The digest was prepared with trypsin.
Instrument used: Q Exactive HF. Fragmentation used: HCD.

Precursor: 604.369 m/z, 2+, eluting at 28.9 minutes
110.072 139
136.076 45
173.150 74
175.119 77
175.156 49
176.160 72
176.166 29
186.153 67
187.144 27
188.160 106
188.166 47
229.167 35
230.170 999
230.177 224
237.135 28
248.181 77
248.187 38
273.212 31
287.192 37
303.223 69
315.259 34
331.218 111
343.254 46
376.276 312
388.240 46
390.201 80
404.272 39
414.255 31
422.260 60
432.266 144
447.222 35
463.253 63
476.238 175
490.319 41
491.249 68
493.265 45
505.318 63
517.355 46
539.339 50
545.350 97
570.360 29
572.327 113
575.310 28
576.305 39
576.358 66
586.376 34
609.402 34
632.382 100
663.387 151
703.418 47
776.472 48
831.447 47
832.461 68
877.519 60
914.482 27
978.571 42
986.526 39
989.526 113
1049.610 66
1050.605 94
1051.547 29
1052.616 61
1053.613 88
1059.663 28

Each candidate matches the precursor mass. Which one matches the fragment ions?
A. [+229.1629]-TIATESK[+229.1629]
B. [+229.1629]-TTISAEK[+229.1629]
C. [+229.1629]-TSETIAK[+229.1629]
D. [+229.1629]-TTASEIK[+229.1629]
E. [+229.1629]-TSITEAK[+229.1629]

B, peptide [+229.1629]-TTISAEK[+229.1629]. Matching the b and y ions to the spectrum gives 4 for A, 12 for B, 4 for C, 6 for D and 6 for E.

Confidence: 99%
Assignments:
* 230.17 = intact tag
* 376.28 = y(1)
* 663.39 = y(4)
* 432.27 = b(2)
* 331.22 = b(1)
* 632.38 = b(4)
* 545.35 = b(3)
* 303.22 = a(1)
* 832.46 = b(6)
* 576.36 = y(3)
* 505.32 = y(2)
* 877.52 = y(6)
* 776.47 = y(5)
* 703.42 = b(5)
* 517.36 = a(3)
* 404.27 = a(2)
* 414.26 = b(2)-H2O